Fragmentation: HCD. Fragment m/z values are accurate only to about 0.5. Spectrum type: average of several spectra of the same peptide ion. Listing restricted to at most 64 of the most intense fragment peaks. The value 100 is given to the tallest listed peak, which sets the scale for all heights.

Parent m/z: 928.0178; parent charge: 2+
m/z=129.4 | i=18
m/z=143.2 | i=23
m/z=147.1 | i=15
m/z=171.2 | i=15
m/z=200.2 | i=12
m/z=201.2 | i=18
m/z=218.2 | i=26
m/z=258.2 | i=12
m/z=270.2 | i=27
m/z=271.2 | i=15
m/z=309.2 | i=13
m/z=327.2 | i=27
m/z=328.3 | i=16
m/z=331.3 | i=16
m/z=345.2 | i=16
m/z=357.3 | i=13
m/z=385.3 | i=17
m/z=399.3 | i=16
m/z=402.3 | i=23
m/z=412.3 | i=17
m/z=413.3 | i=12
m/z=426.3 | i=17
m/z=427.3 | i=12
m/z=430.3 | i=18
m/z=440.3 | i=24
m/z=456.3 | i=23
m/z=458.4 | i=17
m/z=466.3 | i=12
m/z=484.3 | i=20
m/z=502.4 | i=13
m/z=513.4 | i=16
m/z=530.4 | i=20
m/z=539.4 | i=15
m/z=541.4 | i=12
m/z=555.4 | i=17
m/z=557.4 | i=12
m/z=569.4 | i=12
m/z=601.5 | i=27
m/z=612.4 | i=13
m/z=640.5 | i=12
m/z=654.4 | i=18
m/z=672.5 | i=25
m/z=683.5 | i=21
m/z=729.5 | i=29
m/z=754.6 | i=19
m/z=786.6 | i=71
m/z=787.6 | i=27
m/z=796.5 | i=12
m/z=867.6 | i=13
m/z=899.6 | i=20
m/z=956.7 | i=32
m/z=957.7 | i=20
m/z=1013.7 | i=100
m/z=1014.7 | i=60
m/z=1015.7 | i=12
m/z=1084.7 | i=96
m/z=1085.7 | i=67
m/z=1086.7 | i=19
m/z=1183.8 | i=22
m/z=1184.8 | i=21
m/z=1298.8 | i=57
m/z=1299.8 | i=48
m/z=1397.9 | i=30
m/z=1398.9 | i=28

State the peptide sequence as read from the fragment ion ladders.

A neutral mass of 1854.021 Da follows from the precursor at m/z 928.0178 with charge 2+.

y-ion ladder, read starting at the C-terminus, from H2O plus a proton (19.018):
y1 147.1: +128.1 = K/Q
y2 218.2: +71.1 = A
y3 331.3: +113.1 = L/I
y4 402.3: +71.0 = A
y5 530.4: +128.1 = K/Q
y6 601.5: +71.1 = A
y? 729.5: +128.0 = possibly K/Q, or A + G
y? 786.6: +57.1 = G
y? 956.7: +170.1 = possibly A + V, or G + L/I
y? 1013.7: +57.0 = G
y? 1084.7: +71.0 = A
y? 1298.8: +214.1 = possibly D + V, or L/I + T
y? 1397.9: +99.1 = V
End of the y ladder to MH+: 457.1 = a stretch of undetermined residues

b ladder (N-terminus first), start = proton (1.007):
b2 171.2: +170.2 = possibly A + V, or G + L/I
b3 258.2: +87.0 = S
b4 345.2: +87.0 = S
b5 458.4: +113.2 = L/I
b6 557.4: +99.0 = V

These steps get as far as (170.2 Da)SSLV(214.1 Da)AG(170.1 Da)G(128.0 Da)A(K/Q)ALA(K/Q), leaving the gaps open. L stands for leucine or isoleucine, which have the same mass.

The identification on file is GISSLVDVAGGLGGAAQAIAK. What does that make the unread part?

170.2 = GI (calculated 170.106)
214.1 = DV (calculated 214.095)
170.1 = GL (calculated 170.106)
128.0 = GA (calculated 128.059)
Whole peptide: calculated 1854.021 Da, measured 1854.021.

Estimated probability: 99%
Identified fragments:
y_1 147.1
y_2 218.2
y_3 331.3
y_4 402.3
y_5 530.4
y_6 601.5
y_8 729.5
y_9 786.6
y_11 956.7
y_12 1013.7
y_13 1084.7
y_15 1298.8
y_16 1397.9
b_2 171.2
b_3 258.2
b_4 345.2
b_5 458.4
b_6 557.4
y_2-H2O 200.2
y_2-NH3 201.2
y_5-NH3 513.4
b_4-H2O 327.2
b_5-H2O 440.3
b_6-H2O 539.4
a_2 143.2
a_5 430.3
b_7-H2O or y_7-H2O 654.4
b_7 or y_7 672.5
y_10 or b_10 899.6
y_14 or b_14 1183.8
y_9 iso1 787.6
y_11 iso1 957.7
y_12 iso1 1014.7
y_13 iso1 1085.7
y_15 iso1 1299.8
y_16 iso1 1398.9